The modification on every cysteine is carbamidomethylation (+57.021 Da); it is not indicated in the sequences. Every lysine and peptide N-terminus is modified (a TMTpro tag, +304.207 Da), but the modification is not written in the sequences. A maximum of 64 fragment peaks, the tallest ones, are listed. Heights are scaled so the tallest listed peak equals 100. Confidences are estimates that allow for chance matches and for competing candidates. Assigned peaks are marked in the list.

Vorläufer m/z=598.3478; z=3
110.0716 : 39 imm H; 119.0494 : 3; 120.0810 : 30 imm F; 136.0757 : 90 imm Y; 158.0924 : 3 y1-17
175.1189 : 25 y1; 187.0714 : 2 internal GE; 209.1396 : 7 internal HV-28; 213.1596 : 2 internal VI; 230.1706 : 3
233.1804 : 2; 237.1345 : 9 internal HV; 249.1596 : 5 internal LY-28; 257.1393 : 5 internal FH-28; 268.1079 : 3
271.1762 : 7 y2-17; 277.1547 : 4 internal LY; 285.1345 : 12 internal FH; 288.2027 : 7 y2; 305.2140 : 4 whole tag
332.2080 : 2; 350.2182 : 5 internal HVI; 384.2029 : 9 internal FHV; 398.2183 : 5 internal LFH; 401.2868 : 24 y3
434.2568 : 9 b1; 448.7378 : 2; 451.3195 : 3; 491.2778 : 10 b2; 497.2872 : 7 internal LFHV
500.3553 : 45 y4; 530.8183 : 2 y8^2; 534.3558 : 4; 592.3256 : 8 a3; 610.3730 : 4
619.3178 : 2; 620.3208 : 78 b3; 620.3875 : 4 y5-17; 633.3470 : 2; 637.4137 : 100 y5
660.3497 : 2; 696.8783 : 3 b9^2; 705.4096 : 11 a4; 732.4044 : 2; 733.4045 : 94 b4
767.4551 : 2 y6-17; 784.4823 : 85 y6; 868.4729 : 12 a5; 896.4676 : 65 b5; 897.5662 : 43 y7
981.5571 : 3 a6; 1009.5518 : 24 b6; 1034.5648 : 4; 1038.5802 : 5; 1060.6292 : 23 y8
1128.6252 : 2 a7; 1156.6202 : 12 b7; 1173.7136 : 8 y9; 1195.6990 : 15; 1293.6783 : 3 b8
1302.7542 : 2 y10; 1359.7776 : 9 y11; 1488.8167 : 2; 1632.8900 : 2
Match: EGELYLFHVILR (0.99)
Formula: C79[13C]7H134N18[15N]2O21
Calculated monoisotopic mass: 1792.0208 Da
Precursor error: +0.4 ppm
From protein: Laminin subunit alpha-5-like (LOC103052526, A0A9F5J3R0)
Residues: 861-872
Taxon: Python bivittatus
Measured neutral mass: 1792.022 Da
Order not fixed by the main ion series: none

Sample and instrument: Sample from Python bivittatus. Recorded for this sample: material: heart ventricle tissue; mixed: pooled feeding timepoints (TMT multiplex). The sample was digested using trypsin. MS/MS acquired on Q Exactive HF-X. Fragments with a clear isotope pattern were recalculated as singly charged ions.